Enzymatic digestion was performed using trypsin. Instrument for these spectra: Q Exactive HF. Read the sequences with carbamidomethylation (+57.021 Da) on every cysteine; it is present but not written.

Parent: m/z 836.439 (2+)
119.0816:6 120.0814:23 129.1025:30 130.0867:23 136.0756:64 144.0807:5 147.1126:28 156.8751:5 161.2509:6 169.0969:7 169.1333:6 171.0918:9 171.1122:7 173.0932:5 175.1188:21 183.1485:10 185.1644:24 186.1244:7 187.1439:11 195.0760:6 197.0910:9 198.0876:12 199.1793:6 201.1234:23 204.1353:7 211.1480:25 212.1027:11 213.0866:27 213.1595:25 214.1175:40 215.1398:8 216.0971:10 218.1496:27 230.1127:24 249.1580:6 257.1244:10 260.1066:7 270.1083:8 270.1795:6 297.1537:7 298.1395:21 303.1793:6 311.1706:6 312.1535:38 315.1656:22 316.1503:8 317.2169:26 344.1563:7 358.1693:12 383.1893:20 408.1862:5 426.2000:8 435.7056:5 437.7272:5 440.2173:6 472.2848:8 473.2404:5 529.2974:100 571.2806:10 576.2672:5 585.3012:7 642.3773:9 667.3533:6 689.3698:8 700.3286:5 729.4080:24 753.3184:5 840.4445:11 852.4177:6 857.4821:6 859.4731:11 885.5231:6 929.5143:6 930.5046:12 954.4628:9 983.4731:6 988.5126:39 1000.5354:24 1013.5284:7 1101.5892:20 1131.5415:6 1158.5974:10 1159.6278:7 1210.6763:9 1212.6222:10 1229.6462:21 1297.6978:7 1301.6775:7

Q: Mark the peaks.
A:
* 147.1126 = y(1)
* 218.1496 = y(2)
* 317.2169 = y(3)
* 529.2974 = y(5)
* 642.3773 = y(6)
* 729.4080 = y(7)
* 857.4821 = y(8)
* 988.5126 = y(9)
* 1101.5892 = y(10)
* 1229.6462 = y(11)
* 214.1175 = b(2)
* 315.1656 = b(3)
* 571.2806 = b(5)
* 129.1025 = y(1)-H2O
* 130.0867 = y(1)-NH3
* 201.1234 = y(2)-NH3
* 840.4445 = y(8)-NH3
* 1212.6222 = y(11)-NH3
* 197.0910 = b(2)-NH3
* 297.1537 = b(3)-H2O
* 298.1395 = b(3)-NH3
* 426.2000 = b(4)-NH3
* 186.1244 = a(2)
* 171.1122 = int VA
* 198.0876 = int NT-H2O
* 212.1027 = int TQ-H2O
* 213.0866 = int PD
* 216.0971 = int NT
* 230.1127 = int TQ
* 257.1244 = int QQ
* 260.1066 = int MQ
* 312.1535 = int PDV
* 344.1563 = int NTQ
* 358.1693 = int TQQ
* 383.1893 = int PDVA

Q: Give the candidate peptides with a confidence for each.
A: VNTQQIMQSLPDVAK
Posterior probability: 0.99